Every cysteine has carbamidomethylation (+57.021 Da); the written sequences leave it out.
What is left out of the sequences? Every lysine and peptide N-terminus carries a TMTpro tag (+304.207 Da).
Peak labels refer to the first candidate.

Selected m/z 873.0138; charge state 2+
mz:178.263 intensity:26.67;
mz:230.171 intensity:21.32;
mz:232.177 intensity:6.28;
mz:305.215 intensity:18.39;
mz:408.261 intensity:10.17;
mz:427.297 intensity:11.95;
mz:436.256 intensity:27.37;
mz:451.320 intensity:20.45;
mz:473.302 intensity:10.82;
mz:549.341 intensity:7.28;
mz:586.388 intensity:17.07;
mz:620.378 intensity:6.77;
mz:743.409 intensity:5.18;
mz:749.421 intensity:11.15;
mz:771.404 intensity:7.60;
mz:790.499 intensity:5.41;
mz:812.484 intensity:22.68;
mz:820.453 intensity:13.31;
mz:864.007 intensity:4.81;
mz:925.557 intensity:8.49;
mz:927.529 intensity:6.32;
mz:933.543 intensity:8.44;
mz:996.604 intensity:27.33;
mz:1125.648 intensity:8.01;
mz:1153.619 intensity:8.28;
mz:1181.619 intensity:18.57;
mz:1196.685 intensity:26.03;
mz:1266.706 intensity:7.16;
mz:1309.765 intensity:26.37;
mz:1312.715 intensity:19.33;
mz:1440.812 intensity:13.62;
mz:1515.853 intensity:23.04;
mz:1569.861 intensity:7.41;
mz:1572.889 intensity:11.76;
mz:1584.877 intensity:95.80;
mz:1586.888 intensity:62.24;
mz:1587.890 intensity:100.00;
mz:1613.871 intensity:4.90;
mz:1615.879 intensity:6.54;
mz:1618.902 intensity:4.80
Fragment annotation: y1 (451.320), y4 (812.484), y6 (996.604), y7 (1125.648), y8 (1196.685), y9 (1309.765), b1 (436.256), b2 (549.341), b3 (620.378), b4 (749.421), b5 (820.453), b6 (933.543), b8 (1181.619), a1 (408.261), a8 (1153.619), precursor-H2O(2+) (864.007), tag ion (305.215)
Call: MIAEAIPELK with a sodium ion in place of a proton (+21.982 Da) (unlocalised), high
Species: Mus musculus | Neutral mass: 1744.013 Da

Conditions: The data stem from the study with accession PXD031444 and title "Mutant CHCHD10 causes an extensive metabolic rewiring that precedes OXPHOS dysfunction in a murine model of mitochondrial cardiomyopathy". Organism(s): Mus musculus. Sample details: material: heart. Digestion enzyme: trypsin. The measurements used Orbitrap Fusion Lumos as the mass spectrometer and HCD for fragmentation.